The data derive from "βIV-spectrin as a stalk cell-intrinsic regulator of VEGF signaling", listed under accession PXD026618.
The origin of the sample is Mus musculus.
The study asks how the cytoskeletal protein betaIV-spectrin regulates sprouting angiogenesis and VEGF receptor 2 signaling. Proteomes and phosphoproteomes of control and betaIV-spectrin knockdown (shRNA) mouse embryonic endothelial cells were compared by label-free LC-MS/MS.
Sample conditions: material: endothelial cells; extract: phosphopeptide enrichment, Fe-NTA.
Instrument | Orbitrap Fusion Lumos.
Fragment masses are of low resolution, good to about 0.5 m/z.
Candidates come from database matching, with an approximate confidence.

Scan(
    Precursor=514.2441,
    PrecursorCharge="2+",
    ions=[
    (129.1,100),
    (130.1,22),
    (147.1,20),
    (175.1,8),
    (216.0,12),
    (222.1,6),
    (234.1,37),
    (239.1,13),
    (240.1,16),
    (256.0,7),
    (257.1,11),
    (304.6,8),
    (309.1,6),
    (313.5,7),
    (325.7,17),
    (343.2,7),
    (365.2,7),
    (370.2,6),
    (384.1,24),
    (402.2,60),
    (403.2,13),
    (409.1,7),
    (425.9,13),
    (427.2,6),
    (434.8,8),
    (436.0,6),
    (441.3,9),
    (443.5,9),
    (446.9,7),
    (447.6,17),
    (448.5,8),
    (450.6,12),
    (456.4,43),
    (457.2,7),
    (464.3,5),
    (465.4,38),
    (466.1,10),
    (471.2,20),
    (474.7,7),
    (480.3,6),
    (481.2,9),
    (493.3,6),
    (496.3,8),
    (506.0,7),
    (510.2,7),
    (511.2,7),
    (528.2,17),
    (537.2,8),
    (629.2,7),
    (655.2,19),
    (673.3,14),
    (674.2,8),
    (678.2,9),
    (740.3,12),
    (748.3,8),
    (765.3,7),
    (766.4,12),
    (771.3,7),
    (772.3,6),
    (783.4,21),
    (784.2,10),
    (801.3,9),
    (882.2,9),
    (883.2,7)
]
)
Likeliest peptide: KQT(ph)TSPASK
Estimated confidence: 85%
Lower-ranked matches: KSAPSTT(ph)QK (10%)
Chemical formula: C39H71N12O18P
Precursor mass error: -1.0 ppm
Cleavages seen: 4 of 8
Residues the ladder does not order: K1-Q2, T3-S5, P6-A7
Peak identities for the first candidate: y1-H2O 129.1 | y1 147.1 | y2-H2O 216.0 | y2 234.1 | b2-H2O 239.1 | b2-NH3 240.1 | b2 257.1 | y4 402.2 | y4 M+1 403.2 | p-H3PO4++ 465.4 | y5-H2O 471.2 | a4 511.2 | b5-H3PO4 528.2 | y7-H3PO4 673.3 | y7-H3PO4 M+1 674.2 | y7 771.3 | b8-H3PO4 783.4 | b8-H3PO4 M+1 784.2 | y8-H3PO4 801.3